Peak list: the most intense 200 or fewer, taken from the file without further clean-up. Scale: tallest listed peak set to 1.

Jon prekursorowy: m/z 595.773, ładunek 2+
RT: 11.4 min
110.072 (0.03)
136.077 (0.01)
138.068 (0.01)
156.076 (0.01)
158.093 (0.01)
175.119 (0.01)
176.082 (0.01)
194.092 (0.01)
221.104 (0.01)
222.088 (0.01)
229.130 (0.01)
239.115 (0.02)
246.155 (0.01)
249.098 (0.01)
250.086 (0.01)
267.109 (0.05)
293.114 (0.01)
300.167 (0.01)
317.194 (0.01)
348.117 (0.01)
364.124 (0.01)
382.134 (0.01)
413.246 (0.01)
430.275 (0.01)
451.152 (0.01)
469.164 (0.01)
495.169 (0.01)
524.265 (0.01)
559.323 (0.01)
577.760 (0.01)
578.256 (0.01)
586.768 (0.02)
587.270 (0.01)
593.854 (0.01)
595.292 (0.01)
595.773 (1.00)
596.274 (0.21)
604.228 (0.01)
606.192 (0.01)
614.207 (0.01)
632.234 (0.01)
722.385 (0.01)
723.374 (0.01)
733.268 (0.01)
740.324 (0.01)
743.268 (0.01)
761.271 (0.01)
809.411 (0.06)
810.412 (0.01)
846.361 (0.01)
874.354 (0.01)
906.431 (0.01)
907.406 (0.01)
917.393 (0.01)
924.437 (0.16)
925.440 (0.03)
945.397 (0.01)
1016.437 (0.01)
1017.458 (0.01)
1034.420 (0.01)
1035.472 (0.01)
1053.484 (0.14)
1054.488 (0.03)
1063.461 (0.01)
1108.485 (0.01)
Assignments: 110.072 (immonium H), 136.077 (immonium Y), 158.093 (y1-NH3), 175.119 (y1), 229.130 (y2-NH3), 239.115 (a2), 246.155 (y2), 249.098 (b2-H2O), 267.109 (b2), 293.114 (int. YE), 300.167 (y3-NH3), 317.194 (y3), 364.124 (b3-H2O), 382.134 (b3), 413.246 (y4-NH3), 430.275 (y4), 451.152 (b4-H2O), 469.164 (b4), 495.169 (int. EDSY), 559.323 (y5), 586.768 (p-H2O++), 587.270 (p-H2O++ iso1), 595.773 (p++), 596.274 (p++ iso1), 604.228 (a5), 614.207 (b5-H2O), 632.234 (b5), 722.385 (y6), 733.268 (a6), 743.268 (b6-H2O), 761.271 (b6), 809.411 (y7), 810.412 (y7 iso1), 846.361 (a7), 874.354 (b7), 906.431 (y8-H2O), 907.406 (y8-NH3), 917.393 (a8), 924.437 (y8), 925.440 (y8 iso1), 945.397 (b8), 1016.437 (b9), 1035.472 (y9-H2O), 1053.484 (y9), 1054.488 (y9 iso1)
Peptide matches:
1. HEDSYELAAR, confident, 99%
Molecular formula: C50H75N15O19
Monoisotopic mass: 1189.5364 Da
Intensity explained: 97%
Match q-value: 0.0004
Species: Trypanosoma brucei
Observed mass: 1189.531 Da
Order not shown by the fragments: none

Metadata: Taxon: Trypanosoma brucei. Sample conditions: genotype: PIH1D1 RNAi knockdown. Peptides were generated by digestion with trypsin. Run on TripleTOF 5600.